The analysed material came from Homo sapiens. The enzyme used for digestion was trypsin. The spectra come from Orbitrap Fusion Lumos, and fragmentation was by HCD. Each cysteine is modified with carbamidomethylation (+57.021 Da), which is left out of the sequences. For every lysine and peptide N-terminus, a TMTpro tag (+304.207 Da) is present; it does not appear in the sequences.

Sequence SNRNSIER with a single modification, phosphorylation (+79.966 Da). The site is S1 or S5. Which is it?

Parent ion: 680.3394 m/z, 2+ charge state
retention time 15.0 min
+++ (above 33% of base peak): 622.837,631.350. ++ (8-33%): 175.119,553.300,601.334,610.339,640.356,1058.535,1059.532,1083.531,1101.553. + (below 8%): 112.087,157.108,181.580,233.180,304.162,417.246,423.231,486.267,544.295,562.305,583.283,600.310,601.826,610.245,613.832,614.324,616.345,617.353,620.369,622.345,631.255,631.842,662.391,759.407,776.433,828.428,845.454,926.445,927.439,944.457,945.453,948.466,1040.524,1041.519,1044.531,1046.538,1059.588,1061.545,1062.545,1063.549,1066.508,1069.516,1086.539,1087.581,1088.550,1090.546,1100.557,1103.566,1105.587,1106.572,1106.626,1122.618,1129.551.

Result: site S5, SNRNS(ph)IER. The site that agrees with b3 at 662.391 and b4 at 776.433 is S5 and not S1.

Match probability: 99%
Ion assignments: 112.087: imm. R-NH3; 157.108: y1-H2O; 175.119: y1; 304.162: y2; 417.246: y3; 423.231: b5-H3PO4(2+); 486.267: y4-H3PO4; 544.295: b7-H3PO4(2+); 600.310: y5-H3PO4; 631.350: prec-H3PO4(2+); 662.391: b3; 759.407: b4-NH3; 776.433: b4; 845.454: b5-H3PO4; 1087.581: b7-H3PO4